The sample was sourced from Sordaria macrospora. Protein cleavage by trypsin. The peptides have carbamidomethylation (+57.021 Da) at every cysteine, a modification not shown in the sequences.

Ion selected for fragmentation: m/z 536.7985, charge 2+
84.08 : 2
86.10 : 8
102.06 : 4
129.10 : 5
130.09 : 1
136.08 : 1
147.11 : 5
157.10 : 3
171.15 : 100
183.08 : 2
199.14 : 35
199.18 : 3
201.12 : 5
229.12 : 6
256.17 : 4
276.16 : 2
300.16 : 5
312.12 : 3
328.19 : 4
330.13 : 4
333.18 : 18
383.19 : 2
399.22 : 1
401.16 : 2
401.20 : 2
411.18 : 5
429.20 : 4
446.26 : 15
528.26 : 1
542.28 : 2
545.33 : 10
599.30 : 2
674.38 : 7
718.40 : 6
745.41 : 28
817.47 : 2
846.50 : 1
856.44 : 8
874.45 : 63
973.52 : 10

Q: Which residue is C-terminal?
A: K (lysine).

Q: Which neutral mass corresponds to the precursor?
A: It comes to 1071.582 Da, via (m/z − 1.00728) × 2.

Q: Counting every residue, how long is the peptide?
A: It contains 10 residues.

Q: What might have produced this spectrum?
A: {"VVEAEVLGEK": "99%"}

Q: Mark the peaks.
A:
171.15  a_2
874.45  y_8
199.14  b_2
745.41  y_7
333.18  y_3
446.26  y_4
545.33  y_5
973.52  y_9
856.44  y_8-18
86.10  L/I immonium
674.38  y_6
229.12  int. VE
201.12  int. VE-28
129.10  y_1-18
300.16  int. VEA
147.11  y_1
330.13  int. EAE
429.20  int. VEAE
328.19  b_3
102.06  E immonium
312.12  int. EAE-18
84.08  K-17 immonium
276.16  y_2
399.22  b_4
528.26  b_5
130.09  y_1-17

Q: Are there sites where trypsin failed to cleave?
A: The peptide contains none.

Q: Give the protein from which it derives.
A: TPR repeat-containing protein (SMACR_07281, A0A8S8ZLY3), residues 196 to 205.